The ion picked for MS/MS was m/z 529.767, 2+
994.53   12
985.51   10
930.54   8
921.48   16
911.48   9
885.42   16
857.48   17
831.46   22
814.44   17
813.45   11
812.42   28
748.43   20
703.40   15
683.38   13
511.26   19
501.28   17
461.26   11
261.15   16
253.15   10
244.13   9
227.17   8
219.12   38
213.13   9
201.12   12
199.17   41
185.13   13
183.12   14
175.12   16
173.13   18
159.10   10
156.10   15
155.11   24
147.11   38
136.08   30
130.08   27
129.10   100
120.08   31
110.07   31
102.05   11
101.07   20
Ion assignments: y1+ (147.11); y5+ (683.38); y6+ (812.42); y7+ (911.48); y6-CH4SO+ (748.43); a2+ (219.12); Imm-E (102.05); Imm-Y (136.08)
Shortlist:
1) M(ox)VELM(ox)YIK: 99%
Modifications: oxidation on M1 and oxidation on M5; Monoisotopic mass: 1057.5188 Da; Explained intensity: 23%; Cleavages seen: 4 of 7; Measured neutral mass: 1057.519 Da; Order not fixed by the main ion series: L4-I7

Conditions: Peptides were produced with trypsin as the protease.